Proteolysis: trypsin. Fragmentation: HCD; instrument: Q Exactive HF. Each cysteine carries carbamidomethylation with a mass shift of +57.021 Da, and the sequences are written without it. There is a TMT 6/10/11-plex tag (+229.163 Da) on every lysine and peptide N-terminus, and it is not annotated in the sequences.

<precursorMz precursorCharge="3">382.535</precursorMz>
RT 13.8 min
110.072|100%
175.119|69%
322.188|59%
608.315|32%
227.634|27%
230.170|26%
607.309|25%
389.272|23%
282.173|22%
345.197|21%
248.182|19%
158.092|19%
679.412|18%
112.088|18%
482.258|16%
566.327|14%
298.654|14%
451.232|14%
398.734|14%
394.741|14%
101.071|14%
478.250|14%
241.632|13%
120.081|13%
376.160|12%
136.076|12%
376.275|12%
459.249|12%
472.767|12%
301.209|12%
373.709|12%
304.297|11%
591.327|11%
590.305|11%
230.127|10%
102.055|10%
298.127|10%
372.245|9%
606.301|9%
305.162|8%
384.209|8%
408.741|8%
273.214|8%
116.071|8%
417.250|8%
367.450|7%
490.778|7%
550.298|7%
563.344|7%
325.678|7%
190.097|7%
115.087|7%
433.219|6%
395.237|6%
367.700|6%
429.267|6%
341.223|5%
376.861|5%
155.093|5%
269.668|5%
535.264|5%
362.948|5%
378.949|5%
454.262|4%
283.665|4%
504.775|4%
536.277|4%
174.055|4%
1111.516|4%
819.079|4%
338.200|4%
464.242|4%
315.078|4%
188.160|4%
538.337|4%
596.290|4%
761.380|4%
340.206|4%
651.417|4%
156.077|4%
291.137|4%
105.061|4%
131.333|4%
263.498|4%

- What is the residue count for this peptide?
  Number of residues: 7.

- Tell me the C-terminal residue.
  R, that is, arginine.

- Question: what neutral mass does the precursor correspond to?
  In daltons, 1144.583, from (m/z − 1.00728) × 3.

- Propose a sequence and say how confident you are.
  DHNVEFR (0.99)

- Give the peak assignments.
  102.055 (immonium E), 110.072 (immonium H), 112.088 (immonium R-17), 120.081 (immonium F), 158.092 (y1-17), 175.119 (y1), 230.170 (whole tag), 241.632 (b2^2), 298.654 (b3^2), 305.162 (y2-17), 322.188 (y2), 345.197 (b1), 376.861 (precursor-17^3), 433.219 (y3-18), 451.232 (y3), 454.262 (a2), 464.242 (b2-18), 482.258 (b2), 550.298 (y4), 596.290 (b3)

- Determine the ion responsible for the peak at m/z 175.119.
  m/z 175.119 is due to y1, that is, the last residue (R), charge 1+.